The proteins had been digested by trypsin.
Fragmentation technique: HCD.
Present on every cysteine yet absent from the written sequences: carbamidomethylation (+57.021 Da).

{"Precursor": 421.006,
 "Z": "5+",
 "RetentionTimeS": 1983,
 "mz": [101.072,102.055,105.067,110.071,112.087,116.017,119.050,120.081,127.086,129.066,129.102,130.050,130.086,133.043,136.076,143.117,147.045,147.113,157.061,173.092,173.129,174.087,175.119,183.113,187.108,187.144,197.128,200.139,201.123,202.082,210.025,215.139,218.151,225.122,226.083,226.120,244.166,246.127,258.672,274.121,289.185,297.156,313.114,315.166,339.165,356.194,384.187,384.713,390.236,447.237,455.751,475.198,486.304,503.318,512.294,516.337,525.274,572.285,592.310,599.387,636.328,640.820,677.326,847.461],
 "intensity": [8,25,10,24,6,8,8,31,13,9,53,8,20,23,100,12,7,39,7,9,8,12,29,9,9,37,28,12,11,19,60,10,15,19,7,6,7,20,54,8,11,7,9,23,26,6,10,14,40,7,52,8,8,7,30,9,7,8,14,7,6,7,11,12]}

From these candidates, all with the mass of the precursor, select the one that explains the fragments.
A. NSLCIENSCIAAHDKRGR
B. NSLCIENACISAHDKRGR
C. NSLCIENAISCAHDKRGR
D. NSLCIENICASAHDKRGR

The answer is A.

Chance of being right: 0.99
Assignments: {"102.055": "imm(E)", "110.071": "imm(H)", "112.087": "imm(R-NH3)", "130.086": "y3+++", "133.043": "imm(C(cam))", "174.087": "a2", "175.119": "y1", "202.082": "b2", "258.672": "y4++", "297.156": "b3-H2O", "315.166": "b3", "384.713": "y6++", "447.237": "y8-NH3++", "455.751": "y8++", "475.198": "b4", "512.294": "y9++", "516.337": "y4", "592.310": "y10++"}